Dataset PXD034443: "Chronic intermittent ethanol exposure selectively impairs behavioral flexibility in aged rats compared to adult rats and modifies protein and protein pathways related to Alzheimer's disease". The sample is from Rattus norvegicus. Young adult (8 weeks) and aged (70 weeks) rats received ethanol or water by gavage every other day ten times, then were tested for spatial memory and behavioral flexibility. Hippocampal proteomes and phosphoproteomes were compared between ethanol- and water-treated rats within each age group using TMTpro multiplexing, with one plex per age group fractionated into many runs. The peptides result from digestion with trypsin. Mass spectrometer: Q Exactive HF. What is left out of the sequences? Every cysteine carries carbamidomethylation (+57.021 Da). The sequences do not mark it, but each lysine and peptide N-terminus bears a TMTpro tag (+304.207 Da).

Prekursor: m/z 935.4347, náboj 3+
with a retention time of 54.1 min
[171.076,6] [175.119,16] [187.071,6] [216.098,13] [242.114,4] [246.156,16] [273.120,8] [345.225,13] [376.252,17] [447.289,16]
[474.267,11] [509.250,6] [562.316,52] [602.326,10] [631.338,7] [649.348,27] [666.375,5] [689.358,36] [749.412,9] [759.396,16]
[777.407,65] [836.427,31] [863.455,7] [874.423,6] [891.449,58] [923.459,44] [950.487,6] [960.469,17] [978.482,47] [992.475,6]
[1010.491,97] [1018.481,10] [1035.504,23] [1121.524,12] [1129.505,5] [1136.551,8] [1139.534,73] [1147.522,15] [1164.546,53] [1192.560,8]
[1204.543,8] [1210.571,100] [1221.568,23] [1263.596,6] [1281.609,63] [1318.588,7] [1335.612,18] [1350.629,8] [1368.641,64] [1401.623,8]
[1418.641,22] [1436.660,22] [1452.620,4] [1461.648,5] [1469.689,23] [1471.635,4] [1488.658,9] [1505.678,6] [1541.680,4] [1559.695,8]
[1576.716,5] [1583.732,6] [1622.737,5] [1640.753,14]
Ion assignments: y1 +R at 175.119; y2 +A at 246.156; y3 +V at 345.225; y4 +E at 474.267; y5 +Q at 602.326; y6 +S at 689.358; y7 +F at 836.427; y8 +S at 923.459; y9 +S at 1010.491; y10 +E at 1139.534; y11 +A at 1210.571; y12 +A at 1281.609; y13 +S at 1368.641; y14 +T at 1469.689; y15 +N at 1583.732; y16 +G at 1640.753; b1 +A at 376.252; b2 +A at 447.289; b3 +D at 562.316; b4 +S at 649.348; b5 +Q at 777.407; b6 +N at 891.449; b7 +S at 978.482; b8 +G at 1035.504; b9 +E at 1164.546; b10 +G at 1221.568; b11 +N at 1335.612; b12 +T at 1436.660; y9-H2O at 992.475; y10-H2O at 1121.524; y11-H2O at 1192.560; y12-H2O at 1263.596; y13-H2O at 1350.629; y16-H2O at 1622.737; b4-H2O at 631.338; b5-H2O at 759.396; b6-NH3 at 874.423; b7-H2O at 960.469; b8-NH3 at 1018.481; b9-NH3 at 1147.522; b10-NH3 at 1204.543; b11-NH3 at 1318.588; b12-H2O at 1418.641; b13-H2O at 1505.678; b14-H2O at 1576.716; a5 at 749.412; a6 at 863.455; a7 at 950.487; a9 at 1136.551; int. AD at 187.071; int. SQ at 216.098; int. GNT at 273.120
Likeliest peptide: AADSQNSGEGNTSAAESSFSQEVAR - almost certain, 99%
Chemical formula: C106[13C]7H179N33[15N]2O48; Theoretical neutral mass: 2803.2817 Da; Precursor error: +0.2 ppm; Intensity explained: 95%; Bonds covered: 24 of 24; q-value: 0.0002; From protein: Nucleoprotein TPR (Tpr, F1MA98); Location: 2028-2052; Organism: Rattus norvegicus